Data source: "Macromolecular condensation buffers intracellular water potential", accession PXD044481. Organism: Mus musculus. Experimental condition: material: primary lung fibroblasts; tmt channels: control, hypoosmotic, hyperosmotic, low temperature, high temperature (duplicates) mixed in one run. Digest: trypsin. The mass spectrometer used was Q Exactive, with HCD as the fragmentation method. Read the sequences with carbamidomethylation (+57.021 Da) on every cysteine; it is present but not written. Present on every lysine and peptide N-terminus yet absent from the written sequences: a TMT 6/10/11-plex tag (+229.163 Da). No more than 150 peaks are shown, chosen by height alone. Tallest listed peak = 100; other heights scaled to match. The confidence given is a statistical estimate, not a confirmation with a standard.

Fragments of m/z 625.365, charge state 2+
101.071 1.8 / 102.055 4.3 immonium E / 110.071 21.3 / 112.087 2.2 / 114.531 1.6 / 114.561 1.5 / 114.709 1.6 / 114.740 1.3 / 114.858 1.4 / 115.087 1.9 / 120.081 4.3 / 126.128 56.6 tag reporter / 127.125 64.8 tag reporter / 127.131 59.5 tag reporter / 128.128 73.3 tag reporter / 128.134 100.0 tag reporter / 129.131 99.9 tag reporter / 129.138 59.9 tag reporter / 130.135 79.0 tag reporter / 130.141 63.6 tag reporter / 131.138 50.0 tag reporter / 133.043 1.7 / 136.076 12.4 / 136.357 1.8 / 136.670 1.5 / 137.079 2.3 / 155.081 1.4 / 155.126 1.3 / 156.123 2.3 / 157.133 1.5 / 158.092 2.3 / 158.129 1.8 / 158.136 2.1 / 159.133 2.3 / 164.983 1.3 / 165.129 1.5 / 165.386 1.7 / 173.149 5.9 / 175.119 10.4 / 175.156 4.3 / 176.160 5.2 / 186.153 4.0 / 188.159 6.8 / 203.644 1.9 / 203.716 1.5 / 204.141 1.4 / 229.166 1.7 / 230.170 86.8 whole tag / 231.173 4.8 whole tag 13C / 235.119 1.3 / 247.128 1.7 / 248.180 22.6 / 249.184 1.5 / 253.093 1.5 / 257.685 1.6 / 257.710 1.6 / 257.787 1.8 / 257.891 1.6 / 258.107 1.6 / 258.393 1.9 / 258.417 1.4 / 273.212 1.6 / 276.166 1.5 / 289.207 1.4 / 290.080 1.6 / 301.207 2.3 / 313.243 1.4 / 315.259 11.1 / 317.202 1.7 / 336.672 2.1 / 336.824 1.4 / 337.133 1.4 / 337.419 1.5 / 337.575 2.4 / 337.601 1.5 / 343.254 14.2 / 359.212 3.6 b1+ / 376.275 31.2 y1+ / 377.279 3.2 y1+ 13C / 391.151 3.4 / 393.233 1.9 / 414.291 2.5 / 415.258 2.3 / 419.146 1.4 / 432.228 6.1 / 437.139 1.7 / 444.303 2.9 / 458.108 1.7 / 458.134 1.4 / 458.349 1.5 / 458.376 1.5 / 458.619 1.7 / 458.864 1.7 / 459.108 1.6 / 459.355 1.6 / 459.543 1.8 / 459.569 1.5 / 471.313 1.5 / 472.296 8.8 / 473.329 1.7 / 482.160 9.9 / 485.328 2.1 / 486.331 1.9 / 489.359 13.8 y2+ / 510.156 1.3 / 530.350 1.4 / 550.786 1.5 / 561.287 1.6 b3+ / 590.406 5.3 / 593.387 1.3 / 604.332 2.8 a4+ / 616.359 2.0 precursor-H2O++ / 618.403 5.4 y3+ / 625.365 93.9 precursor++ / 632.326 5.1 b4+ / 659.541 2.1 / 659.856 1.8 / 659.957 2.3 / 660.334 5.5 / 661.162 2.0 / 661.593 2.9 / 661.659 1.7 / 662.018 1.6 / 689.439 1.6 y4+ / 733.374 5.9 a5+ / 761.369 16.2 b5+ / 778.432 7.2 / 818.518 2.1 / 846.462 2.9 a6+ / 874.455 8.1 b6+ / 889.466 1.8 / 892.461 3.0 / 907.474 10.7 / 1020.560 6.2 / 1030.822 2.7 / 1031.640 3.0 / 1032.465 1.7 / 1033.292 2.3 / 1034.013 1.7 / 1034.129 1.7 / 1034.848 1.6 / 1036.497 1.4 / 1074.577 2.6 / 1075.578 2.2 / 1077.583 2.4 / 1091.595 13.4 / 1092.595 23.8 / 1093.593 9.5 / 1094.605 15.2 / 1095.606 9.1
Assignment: EMAAELK (about even, 45%); or EMAAEIK (about even, 45%)
These differ only by I and L, which have the same mass.